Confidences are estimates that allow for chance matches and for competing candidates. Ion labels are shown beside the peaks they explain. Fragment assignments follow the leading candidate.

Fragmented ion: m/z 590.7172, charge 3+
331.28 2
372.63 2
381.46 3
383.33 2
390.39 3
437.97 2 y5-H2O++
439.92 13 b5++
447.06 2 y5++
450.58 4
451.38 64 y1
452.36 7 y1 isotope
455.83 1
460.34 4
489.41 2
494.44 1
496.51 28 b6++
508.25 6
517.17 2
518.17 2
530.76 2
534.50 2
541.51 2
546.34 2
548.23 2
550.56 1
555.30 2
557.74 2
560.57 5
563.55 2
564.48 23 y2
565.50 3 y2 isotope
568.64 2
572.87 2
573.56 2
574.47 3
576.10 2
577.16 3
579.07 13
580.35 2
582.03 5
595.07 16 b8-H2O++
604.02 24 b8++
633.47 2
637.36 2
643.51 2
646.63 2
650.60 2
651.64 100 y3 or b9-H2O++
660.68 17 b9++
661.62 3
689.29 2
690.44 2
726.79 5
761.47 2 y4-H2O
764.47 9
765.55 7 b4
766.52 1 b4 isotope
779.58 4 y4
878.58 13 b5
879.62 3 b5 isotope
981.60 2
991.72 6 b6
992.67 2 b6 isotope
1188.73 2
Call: (+304.21)-LSFLLLQSIK(+304.21), 99%
Modified residues: a TMTpro tag on the N-terminus and a TMTpro tag on K10 | Calculated monoisotopic mass: 1769.1312 Da | Source protein: Erythroid differentiation-related factor 1 (EDRF1, Q3B7T1) | Organism: Homo sapiens | Observed mass: 1769.130 Da

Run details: The biological source of the sample is Homo sapiens. Recorded for this sample: strain: HEK293T; material: cultured cells; extract: AHA-labelled newly synthesized proteins, streptavidin enrichment. The proteins were cleaved with trypsin. For these measurements the instrument was Orbitrap Fusion Lumos and fragmentation was done by CID. Fragments were measured at unit resolution, so match them within 0.5 m/z.